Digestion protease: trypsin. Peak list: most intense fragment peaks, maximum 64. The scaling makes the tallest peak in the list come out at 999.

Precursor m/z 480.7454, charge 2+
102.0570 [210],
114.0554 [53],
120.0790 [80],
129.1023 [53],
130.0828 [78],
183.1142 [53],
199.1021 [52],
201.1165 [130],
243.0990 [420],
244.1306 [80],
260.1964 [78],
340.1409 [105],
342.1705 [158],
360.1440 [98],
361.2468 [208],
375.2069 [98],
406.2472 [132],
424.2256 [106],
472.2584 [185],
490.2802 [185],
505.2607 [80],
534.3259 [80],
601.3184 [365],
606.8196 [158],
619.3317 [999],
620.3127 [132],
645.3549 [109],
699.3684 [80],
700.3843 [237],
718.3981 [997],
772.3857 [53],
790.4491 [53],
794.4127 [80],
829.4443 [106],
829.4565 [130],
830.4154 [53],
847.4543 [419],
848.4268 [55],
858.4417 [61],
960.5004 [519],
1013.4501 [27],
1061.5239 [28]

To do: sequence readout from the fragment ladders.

The precursor ion (m/z 480.7454, charge 2+) has a neutral mass of 959.476 Da.

y-ion series, C-terminus onward, starting at 19.018 (water plus a proton):
y2 260.1964: +241.1786 = maybe K + L/I; order not shown
y3 361.2468: +101.0504 = T
y4 490.2802: +129.0334 = E
y5 619.3317: +129.0515 = E
y6 718.3981: +99.0664 = V
y7 847.4543: +129.0562 = E
Going from the last y ion to the whole peptide (MH+): 113.03 = A with the terminal +42.01

b-ion series, N-terminus onward, starting at 1.007 (a proton):
b1 114.0554: +113.0481 = A with the terminal +42.01
b2 243.0990: +129.0436 = E
b3 342.1705: +99.0715 = V

The steps fix [Acetyl]-AEVEET{241.1786}, where a mass stands for residues that they leave open.

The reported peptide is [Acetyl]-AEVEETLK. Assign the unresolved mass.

- LK: calculated 241.179, observed 241.1786
The whole peptide comes to 959.481 Da, against 959.476 measured.

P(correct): 99%
Ions assigned: y2 = 260.1964; y3 = 361.2468; y4 = 490.2802; y5 = 619.3317; y6 = 718.3981; y7 = 847.4543; y7(2+) = 424.2256; b1 = 114.0554; b2 = 243.0990; b3 = 342.1705; y1-18 = 129.1023; y1-17 = 130.0828; y5-18 = 601.3184; y6-18 = 700.3843; y7-18 = 829.4443; y7-17 = 830.4154; precursor = 960.5004; internal-EET = 360.1440; Imm-E = 102.0570